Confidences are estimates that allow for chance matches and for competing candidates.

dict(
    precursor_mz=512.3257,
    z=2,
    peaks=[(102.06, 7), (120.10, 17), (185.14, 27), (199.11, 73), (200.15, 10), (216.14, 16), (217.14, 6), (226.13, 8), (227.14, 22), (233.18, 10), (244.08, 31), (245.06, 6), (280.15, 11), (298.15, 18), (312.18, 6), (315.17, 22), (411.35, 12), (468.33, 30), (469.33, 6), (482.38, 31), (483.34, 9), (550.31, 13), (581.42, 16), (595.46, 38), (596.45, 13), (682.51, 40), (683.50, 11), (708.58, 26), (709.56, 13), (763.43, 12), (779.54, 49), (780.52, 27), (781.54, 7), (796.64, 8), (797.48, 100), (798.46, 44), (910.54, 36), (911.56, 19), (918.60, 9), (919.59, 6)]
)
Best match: ILDTLGLLR[Label:13C(6)15N(4)] (very strong)
PTMs: a heavy SILAC label on R9; Elemental formula: C40[13C]6H84N8[15N]4O13; Theoretical neutral mass: 1022.6363 Da; Share of listed intensity explained: 54%; Protein's organism: Homo sapiens; Neutral mass: 1022.637 Da
Peak labels: 185.14 is y1, 298.15 is y2, 411.35 is y3, 468.33 is y4, 581.42 is y5, 682.51 is y6, 797.48 is y7, 910.54 is y8, 227.14 is b2, 280.15 is y2-H2O, 199.11 is a2, 469.33 is y4 iso1, 683.50 is y6 iso1, 798.46 is y7 iso1, 911.56 is y8 iso1

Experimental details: The sample is from Homo sapiens. Acquisition was done on Orbitrap Fusion. Expect fragment mass errors of up to 0.5 m/z.